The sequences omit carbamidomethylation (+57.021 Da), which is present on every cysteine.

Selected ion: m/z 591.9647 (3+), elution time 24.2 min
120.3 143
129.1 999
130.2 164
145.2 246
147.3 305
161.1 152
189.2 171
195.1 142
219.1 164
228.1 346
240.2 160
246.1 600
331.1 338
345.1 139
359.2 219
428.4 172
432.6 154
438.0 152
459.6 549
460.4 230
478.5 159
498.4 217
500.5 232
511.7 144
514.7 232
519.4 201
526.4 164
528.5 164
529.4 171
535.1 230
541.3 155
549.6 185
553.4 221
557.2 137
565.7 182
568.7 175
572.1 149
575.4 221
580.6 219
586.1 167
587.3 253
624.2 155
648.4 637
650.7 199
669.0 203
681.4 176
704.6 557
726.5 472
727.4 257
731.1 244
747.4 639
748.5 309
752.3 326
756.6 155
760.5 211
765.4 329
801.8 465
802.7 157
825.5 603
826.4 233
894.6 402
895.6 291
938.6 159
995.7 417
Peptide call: ATGHADAQKFVESGEVK
Estimated confidence: 99%
Monoisotopic mass: 1772.8693 Da
Error: +1.7 ppm
Share of listed intensity explained: 44%
Cleavages seen: 12 of 16
Precursor neutral mass: 1772.872 Da
Residues whose order the peaks leave open: A1-T2, G3-H4, S13-E15
Explained peaks: 147.3 is y1 | 246.1 is y2 | 519.4 is y5 | 648.4 is y6 | 747.4 is y7 | 894.6 is y8 | 511.7 is y9^2 | 669.0 is y12^2 | 704.6 is y13^2 | 801.8 is y15^2 | 553.4 is b6 | 624.2 is b7 | 752.3 is b8 | 514.7 is b10^2 | 129.1 is y1-H2O | 228.1 is y2-H2O | 145.2 is a2 | 586.1 is parent-H2O^3 | 120.3 is immonium F | 748.5 is y7 13C | 895.6 is y8 13C

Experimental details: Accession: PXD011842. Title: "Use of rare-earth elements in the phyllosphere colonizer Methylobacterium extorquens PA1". Source species: Methylorubrum extorquens PA1. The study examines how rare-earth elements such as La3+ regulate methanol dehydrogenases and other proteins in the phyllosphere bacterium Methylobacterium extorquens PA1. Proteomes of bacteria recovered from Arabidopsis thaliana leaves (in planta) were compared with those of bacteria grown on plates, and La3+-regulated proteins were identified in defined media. The proteins had been digested by trypsin. The instrument in this experiment was Orbitrap Fusion; ions were fragmented by HCD. Expect fragment mass errors of up to 0.5 m/z.